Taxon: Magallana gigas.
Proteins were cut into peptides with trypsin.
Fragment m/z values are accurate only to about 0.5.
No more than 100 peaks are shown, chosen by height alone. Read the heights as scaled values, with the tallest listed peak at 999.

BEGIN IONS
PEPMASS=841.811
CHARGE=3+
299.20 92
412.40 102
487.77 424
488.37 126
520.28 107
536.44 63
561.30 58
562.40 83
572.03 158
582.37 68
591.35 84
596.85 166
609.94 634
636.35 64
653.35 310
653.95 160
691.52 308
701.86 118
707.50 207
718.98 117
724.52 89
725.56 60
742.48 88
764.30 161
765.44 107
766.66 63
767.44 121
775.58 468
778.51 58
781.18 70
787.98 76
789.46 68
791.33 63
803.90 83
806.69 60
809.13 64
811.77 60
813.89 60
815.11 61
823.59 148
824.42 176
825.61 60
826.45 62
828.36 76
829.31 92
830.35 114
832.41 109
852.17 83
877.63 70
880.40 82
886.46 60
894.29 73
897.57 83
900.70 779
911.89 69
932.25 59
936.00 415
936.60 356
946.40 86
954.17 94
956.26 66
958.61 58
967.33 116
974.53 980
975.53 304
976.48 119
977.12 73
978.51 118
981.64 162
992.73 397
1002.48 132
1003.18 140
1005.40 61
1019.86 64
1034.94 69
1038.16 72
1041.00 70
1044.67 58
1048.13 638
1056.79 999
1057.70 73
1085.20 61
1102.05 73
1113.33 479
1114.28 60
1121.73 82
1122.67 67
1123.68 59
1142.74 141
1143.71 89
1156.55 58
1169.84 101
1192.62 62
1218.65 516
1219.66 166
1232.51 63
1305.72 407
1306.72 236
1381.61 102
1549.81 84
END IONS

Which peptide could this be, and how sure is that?
1. ANLIQIAPHLAYPFPIMLPIYK (confidence 0.99)

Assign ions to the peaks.
mz,ion
299.20,b3
487.77,y8^2+
520.28,y4
536.44,b10^2+
561.30,y9^2+
572.03,b11^2+
609.94,y10^2+
636.35,b6-NH3
653.35,b6 or b12^2+
691.52,y11^2+
701.86,b13^2+
724.52,b7
742.48,y19^3+
764.30,y6
775.58,b14^2+
824.42,b15^2+
852.17,y14^2+
877.63,y7
880.40,b16^2+
900.70,y15^2+
936.00,y16^2+
946.40,b17^2+
958.61,b9
974.53,y8
975.53,y8 isotope
992.73,y17^2+
1002.48,b18^2+
1056.79,y18^2+
1113.33,y19^2+
1121.73,y9
1122.67,y9 isotope
1142.74,b11
1143.71,b11 isotope
1169.84,y20^2+
1218.65,y10
1219.66,y10 isotope
1305.72,b12
1306.72,b12 isotope
1381.61,y11
1549.81,b14

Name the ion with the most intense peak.
m/z 1056.79 corresponds to y18^2+, i.e. the last 18 residues (QIAPHLAYPFPIMLPIYK), charge 2+.